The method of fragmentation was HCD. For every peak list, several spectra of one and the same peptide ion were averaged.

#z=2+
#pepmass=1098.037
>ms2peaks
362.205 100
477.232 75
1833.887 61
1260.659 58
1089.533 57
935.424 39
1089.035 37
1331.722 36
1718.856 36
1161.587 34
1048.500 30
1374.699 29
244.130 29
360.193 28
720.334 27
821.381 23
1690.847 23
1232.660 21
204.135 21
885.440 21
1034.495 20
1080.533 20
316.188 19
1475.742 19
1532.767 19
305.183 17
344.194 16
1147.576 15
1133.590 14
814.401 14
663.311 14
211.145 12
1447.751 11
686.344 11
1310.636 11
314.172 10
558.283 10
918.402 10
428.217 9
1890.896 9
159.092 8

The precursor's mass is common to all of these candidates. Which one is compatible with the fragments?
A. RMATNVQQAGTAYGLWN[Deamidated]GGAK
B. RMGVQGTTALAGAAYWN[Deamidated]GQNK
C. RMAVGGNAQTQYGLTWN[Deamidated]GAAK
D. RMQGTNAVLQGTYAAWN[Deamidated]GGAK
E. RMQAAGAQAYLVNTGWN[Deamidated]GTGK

Choose E, RMQAAGAQAYLVNTGWN[Deamidated]GTGK. How many b and y ions match? 0 for A, 0 for B, 4 for C, 0 for D and 24 for E.

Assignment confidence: 0.99
Labelled peaks: 159.092 imm W | 204.135 y(2) | 305.183 y(3) | 344.194 y(4)-H2O | 362.205 y(4) | 477.232 y(5) | 558.283 b(5) | 663.311 y(6) | 686.344 b(7) | 720.334 y(7) | 814.401 b(8) | 821.381 y(8) | 885.440 b(9) | 918.402 y(9)-NH3 | 935.424 y(9) | 1034.495 y(10) | 1048.500 b(10) | 1089.035 precursor-H2O++ | 1089.533 precursor-NH3++ | 1133.590 a(11) | 1147.576 y(11) | 1161.587 b(11) | 1232.660 a(12) | 1260.659 b(12) | 1310.636 y(12) | 1374.699 b(13) | 1447.751 a(14) | 1475.742 b(14) | 1532.767 b(15) | 1690.847 a(16) | 1718.856 b(16) | 1833.887 b(17) | 1890.896 b(18)